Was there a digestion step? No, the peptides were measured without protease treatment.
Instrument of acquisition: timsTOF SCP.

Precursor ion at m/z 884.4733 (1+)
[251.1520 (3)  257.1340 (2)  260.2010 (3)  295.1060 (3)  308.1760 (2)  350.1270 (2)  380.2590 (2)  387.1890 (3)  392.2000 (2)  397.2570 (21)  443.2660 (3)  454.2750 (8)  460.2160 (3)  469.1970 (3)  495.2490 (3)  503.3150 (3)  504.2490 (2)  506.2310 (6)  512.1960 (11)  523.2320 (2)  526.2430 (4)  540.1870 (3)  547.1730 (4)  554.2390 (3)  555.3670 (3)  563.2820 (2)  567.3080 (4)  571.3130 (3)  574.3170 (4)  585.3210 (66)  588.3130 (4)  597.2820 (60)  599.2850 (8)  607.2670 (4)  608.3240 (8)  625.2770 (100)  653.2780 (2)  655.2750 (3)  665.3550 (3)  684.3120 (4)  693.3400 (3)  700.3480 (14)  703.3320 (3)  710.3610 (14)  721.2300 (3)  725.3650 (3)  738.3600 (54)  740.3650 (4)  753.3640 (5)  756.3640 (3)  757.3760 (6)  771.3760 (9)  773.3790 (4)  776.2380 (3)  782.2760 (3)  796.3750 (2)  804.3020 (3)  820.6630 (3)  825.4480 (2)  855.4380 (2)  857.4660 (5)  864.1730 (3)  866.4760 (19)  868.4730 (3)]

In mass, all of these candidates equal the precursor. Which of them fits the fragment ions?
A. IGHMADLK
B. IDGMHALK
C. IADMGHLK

Option C: IADMGHLK. Matched ions (b and y): 5 for A, 5 for B and 8 for C.

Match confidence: 99%
Identified fragments: b6 at 625.2770 | y5 at 585.3210 | a6 at 597.2820 | b7 at 738.3600 | y3 at 397.2570 | y6 at 700.3480 | a7 at 710.3610 | y7 at 771.3760 | y4 at 454.2750 | y7-H2O at 753.3640 | b6-H2O at 607.2670 | internal HL at 251.1520 | y2 at 260.2010 | internal GHL at 308.1760